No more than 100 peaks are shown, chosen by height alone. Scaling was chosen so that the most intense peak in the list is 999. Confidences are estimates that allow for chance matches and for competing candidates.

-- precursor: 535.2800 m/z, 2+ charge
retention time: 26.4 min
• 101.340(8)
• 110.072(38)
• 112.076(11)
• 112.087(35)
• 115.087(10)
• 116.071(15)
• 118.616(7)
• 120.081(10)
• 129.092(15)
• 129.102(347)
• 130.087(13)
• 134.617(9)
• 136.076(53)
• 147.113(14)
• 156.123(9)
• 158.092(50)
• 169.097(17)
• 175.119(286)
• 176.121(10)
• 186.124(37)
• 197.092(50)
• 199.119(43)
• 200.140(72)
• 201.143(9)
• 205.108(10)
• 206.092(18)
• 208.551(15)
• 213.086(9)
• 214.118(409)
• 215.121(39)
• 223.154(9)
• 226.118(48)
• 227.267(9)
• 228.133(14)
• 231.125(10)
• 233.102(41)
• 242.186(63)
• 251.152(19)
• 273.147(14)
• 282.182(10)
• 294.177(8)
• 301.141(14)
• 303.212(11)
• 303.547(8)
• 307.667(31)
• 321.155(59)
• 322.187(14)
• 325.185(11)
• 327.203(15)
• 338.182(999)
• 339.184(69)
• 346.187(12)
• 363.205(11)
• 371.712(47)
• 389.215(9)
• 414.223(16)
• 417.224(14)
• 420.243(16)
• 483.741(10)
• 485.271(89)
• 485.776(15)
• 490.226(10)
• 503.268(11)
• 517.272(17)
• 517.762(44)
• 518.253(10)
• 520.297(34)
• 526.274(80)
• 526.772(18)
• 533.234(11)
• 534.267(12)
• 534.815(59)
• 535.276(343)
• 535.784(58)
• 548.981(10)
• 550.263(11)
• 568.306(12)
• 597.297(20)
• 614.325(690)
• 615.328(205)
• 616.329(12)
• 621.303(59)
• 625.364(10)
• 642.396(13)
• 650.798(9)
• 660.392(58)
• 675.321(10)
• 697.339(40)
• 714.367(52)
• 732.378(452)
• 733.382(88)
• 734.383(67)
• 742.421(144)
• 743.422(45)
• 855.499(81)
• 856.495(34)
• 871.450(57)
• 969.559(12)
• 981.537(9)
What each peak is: 110.072 [H immonium]; 112.087 [R-NH3 immonium]; 136.076 [Y immonium]; 158.092 [y1-NH3]; 169.097 [AP internal]; 175.119 [y1]; 176.121 [y1 13C]; 199.119 [b1]; 213.086 [PD internal]; 223.154 [HL-CO internal]; 251.152 [HL internal]; 282.182 [LAP internal]; 321.155 [y2-NH3]; 322.187 [HLA internal]; 338.182 [y2]; 339.184 [y2 13C]; 503.268 [b4-NH3]; 520.297 [b4]; 526.274 [prec-H2O(2+)]; 526.772 [prec-H2O(2+) 13C]; 533.234 [y4-NH3]; 550.263 [y4]; 621.303 [y5]; 714.367 [b6-H2O]; 732.378 [b6]; 733.382 [b6 13C]; 734.383 [b6 13C2]; 871.450 [y7]
Candidate peptides:
* (+42.01)-RHLAPDYR	high
Molecular formula: C47H72N16O13
Theoretical neutral mass: 1068.5465 Da
Cleavages seen: 5 of 7
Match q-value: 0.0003
Source protein: Glycine amidinotransferase, mitochondrial (GATM, P50440)
Position in protein: 283-290
Organism: Homo sapiens

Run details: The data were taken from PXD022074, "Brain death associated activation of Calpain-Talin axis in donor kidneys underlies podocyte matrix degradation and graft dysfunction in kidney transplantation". The specimen is from Homo sapiens. Sample conditions: run type: fraction series; material: kidney cortex biopsy, pooled; fraction: gel slice 14. Protein digestion was performed with trypsin. The instrument used was Q Exactive HF.